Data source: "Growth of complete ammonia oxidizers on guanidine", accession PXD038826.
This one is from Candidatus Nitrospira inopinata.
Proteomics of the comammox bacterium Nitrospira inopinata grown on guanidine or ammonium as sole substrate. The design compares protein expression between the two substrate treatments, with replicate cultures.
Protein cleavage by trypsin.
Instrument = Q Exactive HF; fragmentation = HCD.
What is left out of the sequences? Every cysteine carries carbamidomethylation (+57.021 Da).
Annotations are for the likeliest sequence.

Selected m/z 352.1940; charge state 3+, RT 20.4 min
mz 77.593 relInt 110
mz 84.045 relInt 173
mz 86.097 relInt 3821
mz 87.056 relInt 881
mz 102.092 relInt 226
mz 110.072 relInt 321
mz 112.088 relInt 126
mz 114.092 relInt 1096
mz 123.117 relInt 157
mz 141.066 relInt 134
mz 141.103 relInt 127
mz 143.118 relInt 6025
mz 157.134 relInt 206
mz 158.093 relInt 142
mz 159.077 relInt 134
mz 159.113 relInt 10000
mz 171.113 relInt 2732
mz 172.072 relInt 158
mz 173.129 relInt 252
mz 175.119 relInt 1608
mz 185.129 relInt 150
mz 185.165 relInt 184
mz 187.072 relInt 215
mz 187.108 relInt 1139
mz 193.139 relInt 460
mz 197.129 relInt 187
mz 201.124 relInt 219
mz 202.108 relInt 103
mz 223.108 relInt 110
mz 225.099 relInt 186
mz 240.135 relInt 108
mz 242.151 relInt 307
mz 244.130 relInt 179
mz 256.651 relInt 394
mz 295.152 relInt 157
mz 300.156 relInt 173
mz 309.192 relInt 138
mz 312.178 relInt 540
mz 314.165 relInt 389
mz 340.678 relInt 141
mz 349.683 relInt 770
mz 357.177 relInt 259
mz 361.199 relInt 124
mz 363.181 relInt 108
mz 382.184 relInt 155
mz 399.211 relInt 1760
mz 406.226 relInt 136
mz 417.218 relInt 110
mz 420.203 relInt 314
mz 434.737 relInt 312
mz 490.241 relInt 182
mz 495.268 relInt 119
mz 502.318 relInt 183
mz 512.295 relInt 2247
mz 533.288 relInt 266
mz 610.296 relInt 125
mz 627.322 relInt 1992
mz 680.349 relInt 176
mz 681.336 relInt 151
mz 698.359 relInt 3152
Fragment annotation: y1 175.119, y2 312.178, y3 399.211, y4 512.295, y4²⁺ 256.651, y5 627.322, y5²⁺ 314.165, y6 698.359, y6²⁺ 349.683, y7²⁺ 406.226, y8²⁺ 434.737, b2 187.108, b3 244.130, y1-NH3 158.093, y2-NH3 295.152, y3-NH3 382.184, y4-NH3 495.268, y5-NH3 610.296, y6-H2O 680.349, y6-NH3 681.336, y6-H2O²⁺ 340.678, a2 159.113, internal-GL-CO 143.118, internal-LA-CO 157.134, internal-AD-CO 159.077, internal-GL 171.113, internal-LS-CO 173.129, internal-LA 185.129, internal-AD 187.072, internal-LS 201.124, internal-SH 225.099, internal-GLA 242.151, internal-LAD 300.156, internal-GLAD 357.177, Imm-L/I 86.097, Imm-H 110.072, Imm-R-NH3 112.088
Match: SVGLADLSHR (prob. 0.99)
PTMs: none
Precursor mass error: +3.3 ppm
Bond coverage: 8 of 9
Observed mass: 1053.560 Da